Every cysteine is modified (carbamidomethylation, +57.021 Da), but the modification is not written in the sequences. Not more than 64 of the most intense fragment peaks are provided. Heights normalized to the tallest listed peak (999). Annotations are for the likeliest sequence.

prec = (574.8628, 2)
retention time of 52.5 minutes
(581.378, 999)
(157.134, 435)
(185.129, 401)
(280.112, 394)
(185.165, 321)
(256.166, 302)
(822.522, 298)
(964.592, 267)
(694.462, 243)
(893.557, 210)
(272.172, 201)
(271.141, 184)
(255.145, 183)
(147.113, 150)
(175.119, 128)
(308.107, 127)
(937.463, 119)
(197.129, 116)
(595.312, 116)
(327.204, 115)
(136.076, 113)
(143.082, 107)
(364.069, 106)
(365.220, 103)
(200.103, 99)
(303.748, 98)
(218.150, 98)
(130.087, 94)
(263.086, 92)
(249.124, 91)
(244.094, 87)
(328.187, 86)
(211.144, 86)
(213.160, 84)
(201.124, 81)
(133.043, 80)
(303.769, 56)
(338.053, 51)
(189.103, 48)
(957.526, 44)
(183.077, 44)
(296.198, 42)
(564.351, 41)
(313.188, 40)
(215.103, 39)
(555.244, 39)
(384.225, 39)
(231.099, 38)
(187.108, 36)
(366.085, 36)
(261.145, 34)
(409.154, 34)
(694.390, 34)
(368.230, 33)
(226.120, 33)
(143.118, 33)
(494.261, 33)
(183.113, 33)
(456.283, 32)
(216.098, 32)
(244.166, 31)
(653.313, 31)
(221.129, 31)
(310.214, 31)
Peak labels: 175.119 = y1 +R, 272.172 = y2 +P, 581.378 = y5 +PVL, 694.462 = y6 +L, 822.522 = y7 +Q, 893.557 = y8 +A, 964.592 = y9 +A, 185.129 = b2 +AL, 256.166 = b3 +A, 327.204 = b4 +A, 255.145 = y2-NH3, 368.230 = y3-NH3, 564.351 = y5-NH3, 157.134 = a2, 143.082 = AA internal, 185.165 = VL-CO internal, 197.129 = PV internal, 200.103 = AQ internal, 211.144 = LP internal, 213.160 = VL internal, 271.141 = AAQ internal, 310.214 = LPV internal, 313.188 = AQL internal, 384.225 = LAAQ internal
Top hit: ALAAQLPVLPR
Confidence: secure
Chemical formula: C53H93N15O13; Error: +2.9 ppm; Share of listed intensity explained: 63%; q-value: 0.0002; From protein: Fumarylacetoacetate hydrolase domain containing 2A (FAHD2A, A0A5F5PJB5); Protein positions: 82-92; Stretches of unproven order: A1-L2, P7-L9

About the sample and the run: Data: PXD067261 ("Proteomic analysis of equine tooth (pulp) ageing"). Sampled organism(s): Equus caballus. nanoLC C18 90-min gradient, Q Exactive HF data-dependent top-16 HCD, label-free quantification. The sample: material: dental pulp of cheek tooth; extract: guanidine hydrochloride extract. Cleavage enzyme: trypsin. Note that the instrument was Q Exactive HF.